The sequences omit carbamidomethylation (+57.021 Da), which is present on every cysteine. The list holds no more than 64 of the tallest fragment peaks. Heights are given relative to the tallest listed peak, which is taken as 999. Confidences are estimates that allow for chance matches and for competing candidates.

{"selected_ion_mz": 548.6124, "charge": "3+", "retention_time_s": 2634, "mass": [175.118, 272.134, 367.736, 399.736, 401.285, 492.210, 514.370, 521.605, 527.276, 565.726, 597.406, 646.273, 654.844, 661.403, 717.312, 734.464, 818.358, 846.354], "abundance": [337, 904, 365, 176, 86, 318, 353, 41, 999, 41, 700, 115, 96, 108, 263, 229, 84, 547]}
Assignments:
mz,ion
175.118,y1
401.285,y3
514.370,y4
661.403,y5
399.736,y6++
272.134,b2
646.273,b5
717.312,b6
846.354,b7
492.210,b8++
565.726,b9++
597.406,y5-CH4SO
734.464,y6-CH4SO
367.736,y6-CH4SO++
818.358,a7
527.276,precursor-CH4SO+++
Candidate: RDGWMAEHM[+15.9949]LILR (prob. 99%)
Modified residues: oxidation on M9 | Molecular formula: C71H114N22O19S2 | Bonds covered: 8 of 12 | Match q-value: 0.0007 | Neutral mass: 1642.815 Da

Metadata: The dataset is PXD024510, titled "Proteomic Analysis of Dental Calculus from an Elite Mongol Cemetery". Shotgun palaeoproteomics of ancient human dental calculus from Mongol-era elite individuals in permafrost burials was used to detect dietary proteins, especially milk proteins from yak, horse, cattle and sheep/goat. Calculus from 11 adult individuals was analysed, one run per individual, with no experimental groups. Proteolytic enzyme: trypsin.